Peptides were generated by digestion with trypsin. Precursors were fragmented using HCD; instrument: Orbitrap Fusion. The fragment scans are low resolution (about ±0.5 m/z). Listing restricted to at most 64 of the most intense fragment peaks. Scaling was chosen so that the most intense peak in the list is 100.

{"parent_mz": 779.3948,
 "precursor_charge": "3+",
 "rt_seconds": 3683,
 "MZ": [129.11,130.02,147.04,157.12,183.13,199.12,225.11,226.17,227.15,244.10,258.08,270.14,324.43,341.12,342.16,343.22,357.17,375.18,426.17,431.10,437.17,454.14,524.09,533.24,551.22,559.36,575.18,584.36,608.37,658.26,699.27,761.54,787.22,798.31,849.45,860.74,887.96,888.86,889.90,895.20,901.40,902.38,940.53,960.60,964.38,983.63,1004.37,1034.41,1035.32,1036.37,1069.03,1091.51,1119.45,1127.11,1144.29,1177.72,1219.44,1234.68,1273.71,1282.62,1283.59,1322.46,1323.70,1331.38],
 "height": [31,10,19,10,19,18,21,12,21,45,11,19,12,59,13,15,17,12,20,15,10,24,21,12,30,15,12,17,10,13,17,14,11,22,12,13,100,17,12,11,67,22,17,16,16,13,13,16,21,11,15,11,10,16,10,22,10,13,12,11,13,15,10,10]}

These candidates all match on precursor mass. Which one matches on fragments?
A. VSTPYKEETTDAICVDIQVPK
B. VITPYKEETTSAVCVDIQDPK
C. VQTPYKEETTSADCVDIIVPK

Final answer: A, VSTPYKEETTDAICVDIQVPK.

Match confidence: 99%
Fragment annotation:
y1-H2O 129.11
y1 147.04
y2 244.10
b3-H2O 270.14
y3 343.22
a4 357.17
y4-NH3 454.14
y5 584.36
b6-H2O 658.26
y6 699.27
y7 798.31
y16^2 895.20
y8 901.40
y8 isotope 902.38
b9 1035.32
b9 isotope 1036.37
y20^2 or b10-NH3 1119.45
b12 1322.46